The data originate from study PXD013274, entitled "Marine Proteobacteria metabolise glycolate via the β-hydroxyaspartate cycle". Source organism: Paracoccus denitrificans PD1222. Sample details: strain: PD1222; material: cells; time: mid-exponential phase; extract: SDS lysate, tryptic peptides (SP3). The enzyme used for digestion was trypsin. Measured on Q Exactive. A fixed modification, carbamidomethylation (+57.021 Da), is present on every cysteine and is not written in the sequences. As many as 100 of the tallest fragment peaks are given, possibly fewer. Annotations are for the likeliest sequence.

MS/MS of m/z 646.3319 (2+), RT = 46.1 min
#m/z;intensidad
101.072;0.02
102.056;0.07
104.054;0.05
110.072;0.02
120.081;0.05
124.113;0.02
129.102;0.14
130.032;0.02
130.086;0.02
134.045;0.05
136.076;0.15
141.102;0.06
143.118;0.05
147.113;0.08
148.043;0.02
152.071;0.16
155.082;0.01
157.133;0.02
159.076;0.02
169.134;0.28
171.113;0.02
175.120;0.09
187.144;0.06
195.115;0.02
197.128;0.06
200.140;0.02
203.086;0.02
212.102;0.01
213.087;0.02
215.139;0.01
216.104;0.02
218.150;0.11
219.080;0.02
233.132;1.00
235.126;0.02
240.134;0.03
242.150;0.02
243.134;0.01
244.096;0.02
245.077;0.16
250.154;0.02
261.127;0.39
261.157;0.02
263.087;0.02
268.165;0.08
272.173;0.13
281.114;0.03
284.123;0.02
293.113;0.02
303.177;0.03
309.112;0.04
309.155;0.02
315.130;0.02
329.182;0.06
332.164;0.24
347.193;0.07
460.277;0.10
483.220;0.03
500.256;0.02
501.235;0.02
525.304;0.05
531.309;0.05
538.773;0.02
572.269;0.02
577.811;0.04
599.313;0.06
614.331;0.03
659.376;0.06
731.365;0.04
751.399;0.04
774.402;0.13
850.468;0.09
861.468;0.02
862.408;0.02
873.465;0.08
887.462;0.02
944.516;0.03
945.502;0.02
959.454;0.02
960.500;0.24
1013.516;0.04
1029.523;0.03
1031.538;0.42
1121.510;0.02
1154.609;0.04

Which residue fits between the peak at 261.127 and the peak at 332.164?
A gap of 71.037 fits alanine (A), residue mass 71.037.

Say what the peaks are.
147.113 → y_1+
218.150 → y_2+
347.193 → y_3+
460.277 → y_4+
531.309 → y_5+
659.376 → y_6+
774.402 → y_7+
873.465 → y_8+
960.500 → y_9+
1031.538 → y_10+
261.127 → b_2+
332.164 → b_3+
129.102 → y_1-H2O+
130.086 → y_1-NH3+
200.140 → y_2-H2O+
329.182 → y_3-H2O+
197.128 → b_2-CH4SO+
268.165 → b_3-CH4SO+
500.256 → b_5-H2O+
233.132 → a_2+
614.331 → prec-CH4SO++
159.076 → int. AS
215.139 → int. LE-CO
243.134 → int. LE
315.130 → int. DQA
101.072 → imm Q
102.056 → imm E
104.054 → imm M

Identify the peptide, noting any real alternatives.
M[Oxidation]IASVDQALEAK [secure, 99%]

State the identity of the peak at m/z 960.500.
The m/z 960.500 peak is y_9+, meaning the last 9 residues (SVDQALEAK), charge 1+.

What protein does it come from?
Ribosome-recycling factor (frr, A1B966), residues 169 to 180.

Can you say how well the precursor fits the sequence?
theoretical_mz=646.3318; error=+0.2 ppm.

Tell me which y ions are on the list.
y1, y2, y3, y4, y5, y6, y7, y8, y9 and y10.